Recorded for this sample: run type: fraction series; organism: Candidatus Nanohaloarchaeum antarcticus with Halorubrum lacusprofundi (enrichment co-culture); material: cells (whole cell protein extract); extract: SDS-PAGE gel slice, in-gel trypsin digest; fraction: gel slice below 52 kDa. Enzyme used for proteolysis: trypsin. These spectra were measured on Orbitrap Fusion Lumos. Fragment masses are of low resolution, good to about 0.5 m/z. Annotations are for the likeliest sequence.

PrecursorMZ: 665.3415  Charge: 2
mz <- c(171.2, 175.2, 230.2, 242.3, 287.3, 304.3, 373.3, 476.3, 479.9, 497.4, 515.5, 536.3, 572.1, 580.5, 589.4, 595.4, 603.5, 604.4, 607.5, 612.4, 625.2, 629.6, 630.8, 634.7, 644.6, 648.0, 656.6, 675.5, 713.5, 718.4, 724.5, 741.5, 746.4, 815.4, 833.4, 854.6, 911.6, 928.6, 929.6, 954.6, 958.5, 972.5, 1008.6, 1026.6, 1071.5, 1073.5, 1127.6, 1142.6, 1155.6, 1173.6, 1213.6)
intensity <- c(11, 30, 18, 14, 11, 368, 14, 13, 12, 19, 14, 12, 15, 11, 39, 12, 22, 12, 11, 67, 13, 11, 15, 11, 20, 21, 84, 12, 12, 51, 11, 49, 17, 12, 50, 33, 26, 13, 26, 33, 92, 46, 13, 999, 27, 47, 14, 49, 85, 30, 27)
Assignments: y1 175.2, y2 304.3, y4 476.3, y5 589.4, b6 612.4, precursor-18^2+ 656.6, y6 718.4, b7 741.5, y7 833.4, b8 854.6, b9 911.6, y8-17 972.5, b10 1026.6, y9-17 1071.5, y10-17 1142.6, b11 1155.6, y11-17 1213.6
Rank 1: VAAVRDEIGDER
Reliability: confident, 99%
Modifications: none | Precursor mass error: +0.0 ppm | Explained intensity: 76% | Bond coverage: 7 of 11 | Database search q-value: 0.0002 | Observed mass: 1328.668 Da | Order not fixed by the main ion series: V1-R5